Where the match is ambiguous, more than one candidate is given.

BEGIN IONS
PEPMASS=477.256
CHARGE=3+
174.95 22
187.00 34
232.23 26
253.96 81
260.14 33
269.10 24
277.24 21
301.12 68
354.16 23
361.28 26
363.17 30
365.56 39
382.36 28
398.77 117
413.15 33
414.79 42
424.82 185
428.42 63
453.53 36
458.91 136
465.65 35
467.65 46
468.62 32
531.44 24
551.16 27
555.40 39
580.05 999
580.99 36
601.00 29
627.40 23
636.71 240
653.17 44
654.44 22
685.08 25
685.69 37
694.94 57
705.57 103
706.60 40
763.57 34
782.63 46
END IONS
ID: AAEKRPAGDYVPR
Confidence: 0.65
Measured neutral mass: 1428.746 Da
Annotation:
| m/z | ion |
|---|---|
| 253.96 | b3-18 or y2-18 |
| 580.05 | y10^2 or b11^2 |

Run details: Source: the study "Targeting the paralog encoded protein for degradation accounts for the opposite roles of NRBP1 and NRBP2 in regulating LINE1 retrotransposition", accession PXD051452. The analysed material came from Homo sapiens. Sample details: strain: MCF-7; material: cells; extract: immunoprecipitate, in-gel trypsin digest. The enzyme used for digestion was trypsin. The fragment scans are low resolution (about ±0.5 m/z).